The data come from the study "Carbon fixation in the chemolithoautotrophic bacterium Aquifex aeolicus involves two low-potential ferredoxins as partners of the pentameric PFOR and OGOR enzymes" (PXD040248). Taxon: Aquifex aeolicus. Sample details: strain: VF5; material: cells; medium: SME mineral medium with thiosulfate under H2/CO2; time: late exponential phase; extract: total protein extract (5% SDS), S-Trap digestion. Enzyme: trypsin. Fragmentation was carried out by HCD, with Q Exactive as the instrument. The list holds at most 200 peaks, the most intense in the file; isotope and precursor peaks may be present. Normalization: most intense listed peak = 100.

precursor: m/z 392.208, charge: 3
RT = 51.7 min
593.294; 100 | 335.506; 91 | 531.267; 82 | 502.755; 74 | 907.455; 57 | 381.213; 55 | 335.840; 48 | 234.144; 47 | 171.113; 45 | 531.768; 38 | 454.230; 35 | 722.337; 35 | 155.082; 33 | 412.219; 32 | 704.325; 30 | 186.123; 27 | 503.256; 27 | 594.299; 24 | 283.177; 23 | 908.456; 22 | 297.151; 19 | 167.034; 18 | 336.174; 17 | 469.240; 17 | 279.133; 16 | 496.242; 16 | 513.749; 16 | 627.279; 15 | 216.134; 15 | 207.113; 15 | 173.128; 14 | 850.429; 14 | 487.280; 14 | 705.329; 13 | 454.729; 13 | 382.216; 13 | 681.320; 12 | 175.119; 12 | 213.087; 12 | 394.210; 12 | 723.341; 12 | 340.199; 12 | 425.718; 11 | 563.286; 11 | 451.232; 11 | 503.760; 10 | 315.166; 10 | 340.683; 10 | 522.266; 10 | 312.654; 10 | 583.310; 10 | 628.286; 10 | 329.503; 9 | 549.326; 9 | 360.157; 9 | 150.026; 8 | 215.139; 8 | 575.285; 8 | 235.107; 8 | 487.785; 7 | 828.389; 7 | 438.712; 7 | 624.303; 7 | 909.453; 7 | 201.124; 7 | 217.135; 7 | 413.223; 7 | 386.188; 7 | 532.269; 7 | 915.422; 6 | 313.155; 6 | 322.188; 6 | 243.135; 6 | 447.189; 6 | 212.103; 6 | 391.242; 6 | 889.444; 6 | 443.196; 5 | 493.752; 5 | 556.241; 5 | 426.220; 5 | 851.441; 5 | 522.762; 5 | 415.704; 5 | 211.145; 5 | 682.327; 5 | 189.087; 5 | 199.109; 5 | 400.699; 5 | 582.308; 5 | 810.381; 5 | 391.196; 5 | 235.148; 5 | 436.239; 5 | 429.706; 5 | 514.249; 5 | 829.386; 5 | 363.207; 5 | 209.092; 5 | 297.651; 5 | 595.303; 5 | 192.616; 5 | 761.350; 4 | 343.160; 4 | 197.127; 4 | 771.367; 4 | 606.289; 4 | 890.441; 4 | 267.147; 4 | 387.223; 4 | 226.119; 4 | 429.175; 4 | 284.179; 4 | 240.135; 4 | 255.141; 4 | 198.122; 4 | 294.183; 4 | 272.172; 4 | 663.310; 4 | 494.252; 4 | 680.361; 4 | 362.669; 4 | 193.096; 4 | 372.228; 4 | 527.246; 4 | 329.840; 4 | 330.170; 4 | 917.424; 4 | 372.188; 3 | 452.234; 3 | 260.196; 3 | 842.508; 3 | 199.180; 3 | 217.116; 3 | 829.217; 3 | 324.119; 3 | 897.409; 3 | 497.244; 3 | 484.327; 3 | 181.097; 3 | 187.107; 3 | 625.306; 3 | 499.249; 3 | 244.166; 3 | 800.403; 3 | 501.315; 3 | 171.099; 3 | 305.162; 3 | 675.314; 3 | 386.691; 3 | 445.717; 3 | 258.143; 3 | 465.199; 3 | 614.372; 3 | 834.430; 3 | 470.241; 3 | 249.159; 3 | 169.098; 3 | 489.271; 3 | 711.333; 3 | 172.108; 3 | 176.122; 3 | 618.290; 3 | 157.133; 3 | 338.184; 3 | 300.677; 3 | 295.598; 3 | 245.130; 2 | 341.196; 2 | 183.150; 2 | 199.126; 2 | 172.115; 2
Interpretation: LGPGKEPDFSK (confidence 99%)
Mods: none | Calculated mass: 1173.6030 Da | Explained intensity: 68% | Bond coverage: 9 of 10 | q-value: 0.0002 | Organism: Aquifex aeolicus | Neutral mass: 1173.602 Da | Order not shown by the fragments: S10-K11
Peak labels: 234.144 [y(2)]; 381.213 [y(3)]; 496.242 [y(4)]; 593.294 [y(5)]; 297.151 [y(5)^2]; 722.337 [y(6)]; 850.429 [y(7)]; 425.718 [y(7)^2]; 907.455 [y(8)]; 454.230 [y(8)^2]; 502.755 [y(9)^2]; 335.506 [y(9)^3]; 531.267 [y(10)^2]; 171.113 [b(2)]; 216.134 [y(2)-H2O]; 217.116 [y(2)-NH3]; 363.207 [y(3)-H2O]; 575.285 [y(5)-H2O]; 704.325 [y(6)-H2O]; 889.444 [y(8)-H2O]; 445.717 [y(8)-NH3^2]; 493.752 [y(9)-H2O^2]; 522.266 [y(10)-H2O^2]; 155.082 [int(GP)]; 186.123 [int(GK)]; 207.113 [int(FS-CO)]; 212.103 [int(GPG)]; 213.087 [int(PD)]; 235.107 [int(FS)]; 240.135 [int(KE-H2O)]; 258.143 [int(KE)]; 283.177 [int(PGK)]; 315.166 [int(GKE)]; 340.199 [int(GPGK)]; 360.157 [int(PDF)]; 412.219 [int(PGKE)]; 447.189 [int(PDFS)]; 624.303 [int(PGKEPD)]; 172.115 [b(2) 13C]; 235.148 [y(2) 13C]; 284.179 [int(PGK) 13C]; 297.651 [y(5)^2 13C]; 335.840 [y(9)^3 13C]; 336.174 [y(9)^3 13C2]; 382.216 [y(3) 13C]; 413.223 [int(PGKE) 13C]; 426.220 [y(7)^2 13C]; 454.729 [y(8)^2 13C]; 494.252 [y(9)-H2O^2 13C]; 497.244 [y(4) 13C]; 503.256 [y(9)^2 13C]; 503.760 [y(9)^2 13C2]; 531.768 [y(10)^2 13C]; 532.269 [y(10)^2 13C2]; 594.299 [y(5) 13C]; 595.303 [y(5) 13C2]; 625.306 [int(PGKEPD) 13C]; 705.329 [y(6)-H2O 13C]; 723.341 [y(6) 13C]; 890.441 [y(8)-H2O 13C]; 908.456 [y(8) 13C]; 909.453 [y(8) 13C2]